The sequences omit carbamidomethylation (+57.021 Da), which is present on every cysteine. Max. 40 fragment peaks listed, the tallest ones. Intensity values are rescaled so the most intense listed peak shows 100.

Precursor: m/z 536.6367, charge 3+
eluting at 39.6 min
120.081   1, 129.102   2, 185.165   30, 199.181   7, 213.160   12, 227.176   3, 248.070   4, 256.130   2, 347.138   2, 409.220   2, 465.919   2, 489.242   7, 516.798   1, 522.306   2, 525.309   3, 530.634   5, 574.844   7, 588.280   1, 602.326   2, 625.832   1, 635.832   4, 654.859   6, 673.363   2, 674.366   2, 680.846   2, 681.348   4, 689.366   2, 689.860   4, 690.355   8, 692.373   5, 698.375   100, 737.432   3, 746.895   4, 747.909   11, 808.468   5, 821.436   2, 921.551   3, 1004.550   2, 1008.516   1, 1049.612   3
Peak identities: 409.22 y3, 522.31 y4, 737.43 y6, 808.47 y7, 921.55 y8, 1049.61 y9, 525.31 y9(2+), 574.84 y10(2+), 654.86 y11(2+), 698.38 y12(2+), 465.92 y12(3+), 747.91 y13(2+), 213.16 b2, 516.80 y9-17(2+), 689.37 y12-18(2+), 689.86 y12-17(2+), 185.17 a2, 530.63 precursor-18(3+), 248.07 internal SC, 347.14 internal VSC, 120.08 immonium F
ID: LVSCVQLASKLSFR
P(correct): 99%
Modifications: only the fixed ones | Formula: C71H122N20O20S | Monoisotopic mass: 1606.8865 Da | Error: +1.1 ppm | Intensity explained: 77% | Cleavages seen: 10 of 13 | Precursor neutral mass: 1606.888 Da

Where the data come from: Experimental condition: run type: standard. Peptides were fragmented with HCD. Sample: chemically synthesised peptides.